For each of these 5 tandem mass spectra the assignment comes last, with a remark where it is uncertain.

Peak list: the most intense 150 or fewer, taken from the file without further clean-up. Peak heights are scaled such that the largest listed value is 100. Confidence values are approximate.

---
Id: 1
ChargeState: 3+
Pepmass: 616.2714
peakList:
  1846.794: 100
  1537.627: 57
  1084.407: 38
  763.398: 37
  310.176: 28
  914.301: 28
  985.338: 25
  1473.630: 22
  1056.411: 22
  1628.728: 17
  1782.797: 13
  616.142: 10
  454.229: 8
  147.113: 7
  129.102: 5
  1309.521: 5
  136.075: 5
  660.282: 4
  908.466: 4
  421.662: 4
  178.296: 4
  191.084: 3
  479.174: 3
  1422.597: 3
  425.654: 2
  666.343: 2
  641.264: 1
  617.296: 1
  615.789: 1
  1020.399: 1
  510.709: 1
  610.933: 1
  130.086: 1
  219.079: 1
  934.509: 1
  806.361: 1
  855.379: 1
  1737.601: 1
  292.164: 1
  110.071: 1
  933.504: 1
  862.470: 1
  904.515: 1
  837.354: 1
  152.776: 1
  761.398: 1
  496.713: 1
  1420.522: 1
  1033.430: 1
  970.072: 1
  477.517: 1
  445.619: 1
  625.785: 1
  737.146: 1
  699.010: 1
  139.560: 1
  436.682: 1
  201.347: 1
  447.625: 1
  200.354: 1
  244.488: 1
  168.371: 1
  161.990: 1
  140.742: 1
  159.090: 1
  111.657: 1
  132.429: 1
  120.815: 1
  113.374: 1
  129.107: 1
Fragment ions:
129.10,y1-18
130.09,y1-17
136.08,Imm-Y
147.11,y1
191.08,a2
219.08,b2
292.16,y2-18
310.18,y2
454.23,int(PGALD)
617.30,int(PGALDY)
666.34,y6
763.40,y7
862.47,y8
914.30,b8
933.50,y9
985.34,b9
1056.41,a10
1084.41,b10
1309.52,b13
1422.60,b14
1473.63,b15-64
1537.63,b15
1628.73,y15
1846.79,precursor
ID: M[Oxidation]APYQGPDAVPGALDYK plus a calcium ion in place of two protons (+37.947 Da), site not determined
Estimated confidence: fairly confident

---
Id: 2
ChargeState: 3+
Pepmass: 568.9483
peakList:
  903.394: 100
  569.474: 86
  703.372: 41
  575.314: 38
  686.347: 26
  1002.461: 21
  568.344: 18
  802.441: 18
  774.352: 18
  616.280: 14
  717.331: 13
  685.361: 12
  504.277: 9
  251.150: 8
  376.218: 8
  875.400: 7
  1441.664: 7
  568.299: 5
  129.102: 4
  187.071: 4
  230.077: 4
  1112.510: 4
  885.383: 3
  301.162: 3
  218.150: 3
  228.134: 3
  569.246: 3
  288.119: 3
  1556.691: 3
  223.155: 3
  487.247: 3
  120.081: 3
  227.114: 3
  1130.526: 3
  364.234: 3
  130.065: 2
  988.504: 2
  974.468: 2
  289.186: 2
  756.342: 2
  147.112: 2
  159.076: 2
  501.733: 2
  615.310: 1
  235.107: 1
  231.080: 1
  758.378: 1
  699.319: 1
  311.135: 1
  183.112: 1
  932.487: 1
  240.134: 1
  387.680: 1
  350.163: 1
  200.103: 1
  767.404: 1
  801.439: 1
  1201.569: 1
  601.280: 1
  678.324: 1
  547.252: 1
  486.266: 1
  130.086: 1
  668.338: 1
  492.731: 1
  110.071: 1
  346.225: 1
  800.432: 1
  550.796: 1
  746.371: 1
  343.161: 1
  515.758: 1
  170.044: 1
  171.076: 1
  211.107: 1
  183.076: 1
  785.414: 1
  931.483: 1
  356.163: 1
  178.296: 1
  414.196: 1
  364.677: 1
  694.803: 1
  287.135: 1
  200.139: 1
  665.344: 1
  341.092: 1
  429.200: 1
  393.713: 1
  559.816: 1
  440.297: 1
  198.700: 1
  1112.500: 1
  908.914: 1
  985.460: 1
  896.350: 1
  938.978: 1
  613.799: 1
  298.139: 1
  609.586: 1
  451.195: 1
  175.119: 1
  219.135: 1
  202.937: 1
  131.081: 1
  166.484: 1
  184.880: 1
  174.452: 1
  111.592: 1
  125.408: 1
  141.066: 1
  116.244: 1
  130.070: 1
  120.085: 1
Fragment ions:
129.10,y1-18
130.09,y1-17
131.08,int(TG-28)
141.07,int(TG-18)
147.11,y1
159.08,int(TG)
187.07,int(GE)
200.10,int(QA)
200.14,y2-18
218.15,y2
228.13,int(VQ)
287.14,int(AQS)
288.12,int(ETG)
289.19,y3
301.16,b2
350.16,b5-18^2
376.22,y4
387.68,b6^2
414.20,int(GEVQ)
486.27,y5-18
492.73,b8-18^2
501.73,b8^2
504.28,y5
575.31,y6
601.28,b10^2
616.28,b4
685.36,y7-18
686.35,y7-17
699.32,b5-18
703.37,y7
717.33,b5
756.34,b6-18
774.35,b6
785.41,y8-17
802.44,y8
875.40,a7
885.38,b7-18
903.39,b7
931.48,y9
974.47,a8
988.50,y10
1002.46,b8
1112.51,b9-18
1130.53,b9
ID: [Carbamidomethyl]-SRWETGEVQAQSAAK
Estimated confidence: leaning

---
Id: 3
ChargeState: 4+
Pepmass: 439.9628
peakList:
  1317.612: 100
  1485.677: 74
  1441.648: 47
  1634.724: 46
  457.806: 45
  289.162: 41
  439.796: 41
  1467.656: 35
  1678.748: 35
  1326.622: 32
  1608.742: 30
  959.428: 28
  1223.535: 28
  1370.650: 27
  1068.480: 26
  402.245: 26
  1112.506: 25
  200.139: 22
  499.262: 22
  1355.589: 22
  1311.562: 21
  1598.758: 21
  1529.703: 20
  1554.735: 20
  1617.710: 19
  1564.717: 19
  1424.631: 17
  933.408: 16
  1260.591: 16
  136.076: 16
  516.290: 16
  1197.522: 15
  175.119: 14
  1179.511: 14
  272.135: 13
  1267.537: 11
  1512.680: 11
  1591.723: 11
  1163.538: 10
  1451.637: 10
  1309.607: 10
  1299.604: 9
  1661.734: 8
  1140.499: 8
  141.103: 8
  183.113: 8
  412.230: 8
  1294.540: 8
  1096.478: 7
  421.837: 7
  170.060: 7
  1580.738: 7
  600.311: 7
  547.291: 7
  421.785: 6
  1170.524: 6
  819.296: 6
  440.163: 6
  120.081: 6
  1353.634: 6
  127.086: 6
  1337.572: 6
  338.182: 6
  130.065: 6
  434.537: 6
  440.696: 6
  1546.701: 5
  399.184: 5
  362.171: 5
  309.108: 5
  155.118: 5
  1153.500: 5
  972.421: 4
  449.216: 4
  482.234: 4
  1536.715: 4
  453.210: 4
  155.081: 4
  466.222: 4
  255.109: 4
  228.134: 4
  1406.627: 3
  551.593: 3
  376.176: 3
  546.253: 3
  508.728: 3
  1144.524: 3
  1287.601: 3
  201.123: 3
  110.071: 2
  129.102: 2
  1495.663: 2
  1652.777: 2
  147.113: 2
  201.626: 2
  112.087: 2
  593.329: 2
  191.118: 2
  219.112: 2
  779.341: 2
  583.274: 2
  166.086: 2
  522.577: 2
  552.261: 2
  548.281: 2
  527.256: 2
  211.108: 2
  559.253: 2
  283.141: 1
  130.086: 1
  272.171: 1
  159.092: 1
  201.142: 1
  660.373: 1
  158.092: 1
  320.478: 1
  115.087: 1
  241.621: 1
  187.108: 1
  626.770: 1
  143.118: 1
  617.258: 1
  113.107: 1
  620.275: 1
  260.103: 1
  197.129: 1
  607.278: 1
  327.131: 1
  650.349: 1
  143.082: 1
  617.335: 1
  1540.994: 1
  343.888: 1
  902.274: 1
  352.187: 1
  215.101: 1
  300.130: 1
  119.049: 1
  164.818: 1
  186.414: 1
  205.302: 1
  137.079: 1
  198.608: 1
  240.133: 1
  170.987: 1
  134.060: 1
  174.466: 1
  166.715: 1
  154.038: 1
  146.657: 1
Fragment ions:
112.09,Imm-R-17
136.08,Imm-Y
137.08,Imm-Y isotope
158.09,y1-17
175.12,y1
200.14,a2
201.14,a2 isotope
211.11,b2-17
228.13,b2
272.14,y2-17
289.16,y2
362.17,int(PTY)
402.25,y3
499.26,y4-17
516.29,y4
600.31,y5-17
617.34,y5
779.34,b6
959.43,b8-18
1112.51,a9
1140.50,b9
1223.54,b10-18
1337.57,b11-18
1355.59,b11
1451.64,b12-17
1512.68,y12-17
1529.70,y12
1564.72,b13-18
ID: NLDIERPTYTNLNR, carrying a calcium ion in place of two protons (+37.947 Da) at an undetermined site
Estimated confidence: fairly confident

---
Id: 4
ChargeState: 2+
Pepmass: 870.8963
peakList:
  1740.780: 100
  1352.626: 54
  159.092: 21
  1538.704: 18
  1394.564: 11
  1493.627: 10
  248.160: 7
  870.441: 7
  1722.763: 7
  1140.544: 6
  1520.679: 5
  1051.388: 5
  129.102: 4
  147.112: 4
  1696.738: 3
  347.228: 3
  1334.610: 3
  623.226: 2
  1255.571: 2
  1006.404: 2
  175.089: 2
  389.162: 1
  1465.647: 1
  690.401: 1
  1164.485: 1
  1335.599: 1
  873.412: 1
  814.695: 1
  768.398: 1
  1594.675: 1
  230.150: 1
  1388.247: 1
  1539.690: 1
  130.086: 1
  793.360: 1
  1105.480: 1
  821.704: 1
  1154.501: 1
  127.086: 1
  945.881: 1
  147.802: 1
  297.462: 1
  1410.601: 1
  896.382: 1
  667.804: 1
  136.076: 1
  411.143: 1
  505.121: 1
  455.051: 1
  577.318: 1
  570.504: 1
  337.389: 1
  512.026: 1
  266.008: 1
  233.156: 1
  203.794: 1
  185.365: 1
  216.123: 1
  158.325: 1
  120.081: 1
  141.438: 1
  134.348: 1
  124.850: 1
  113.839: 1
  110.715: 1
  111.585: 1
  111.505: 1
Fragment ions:
129.10,y1-18
130.09,y1-17
147.11,y1
159.09,Imm-W
175.09,a2
230.15,y2-18
248.16,y2
347.23,y3
389.16,b3
577.32,y5
690.40,y6
1051.39,b9
1140.54,y10
1255.57,y11
1334.61,y12-18
1352.63,y12
1394.56,b12
1493.63,b13
1538.70,y13
1594.68,b14
1740.78,precursor
ID: AMWPDGQQDITEVTK with a sodium ion in place of a proton (+21.982 Da); the site is not settled
Estimated confidence: fairly confident

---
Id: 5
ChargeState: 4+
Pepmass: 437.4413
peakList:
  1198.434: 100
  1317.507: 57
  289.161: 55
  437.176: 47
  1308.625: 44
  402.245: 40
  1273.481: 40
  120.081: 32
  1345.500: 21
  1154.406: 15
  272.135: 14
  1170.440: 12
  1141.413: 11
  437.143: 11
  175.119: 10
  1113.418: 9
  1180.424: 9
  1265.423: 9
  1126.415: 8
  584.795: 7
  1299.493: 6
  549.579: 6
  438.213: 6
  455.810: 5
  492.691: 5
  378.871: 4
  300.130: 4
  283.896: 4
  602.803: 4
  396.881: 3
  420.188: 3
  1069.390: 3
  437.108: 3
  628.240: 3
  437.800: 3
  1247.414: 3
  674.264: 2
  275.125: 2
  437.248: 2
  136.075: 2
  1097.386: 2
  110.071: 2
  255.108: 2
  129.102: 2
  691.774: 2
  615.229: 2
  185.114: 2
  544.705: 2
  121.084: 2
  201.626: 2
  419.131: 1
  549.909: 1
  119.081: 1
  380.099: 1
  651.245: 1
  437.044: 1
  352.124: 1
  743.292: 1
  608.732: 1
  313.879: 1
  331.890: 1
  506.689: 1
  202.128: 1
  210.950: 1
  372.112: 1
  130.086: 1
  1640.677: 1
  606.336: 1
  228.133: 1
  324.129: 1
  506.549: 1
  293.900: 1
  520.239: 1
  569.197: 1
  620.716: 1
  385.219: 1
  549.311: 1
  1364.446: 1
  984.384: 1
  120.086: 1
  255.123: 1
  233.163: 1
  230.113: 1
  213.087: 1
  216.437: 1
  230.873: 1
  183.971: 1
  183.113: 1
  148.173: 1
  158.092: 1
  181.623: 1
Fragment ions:
120.08,Imm-F
121.08,Imm-F isotope
158.09,y1-17
175.12,y1
201.63,y3^2
213.09,b2-17
228.13,int(LN)
230.11,b2
272.14,y2-17
289.16,y2
385.22,y3-17
402.25,y3
549.31,y4
606.34,y5
1113.42,a10
1141.41,b10
1170.44,a11
1180.42,b11-18
1198.43,b11
1317.51,a12
1345.50,b12
ID: TQETPSAQMEGFLNR with a calcium ion in place of two protons (+37.947 Da); the site is not settled
Estimated confidence: tentative

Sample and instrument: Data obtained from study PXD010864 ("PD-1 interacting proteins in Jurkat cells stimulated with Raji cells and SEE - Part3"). The biological material was derived from Homo sapiens. The protease used was trypsin. The spectra were recorded on Orbitrap Fusion Lumos. Processing: isotope clusters collapsed and converted to charge 1; other peaks left as measured.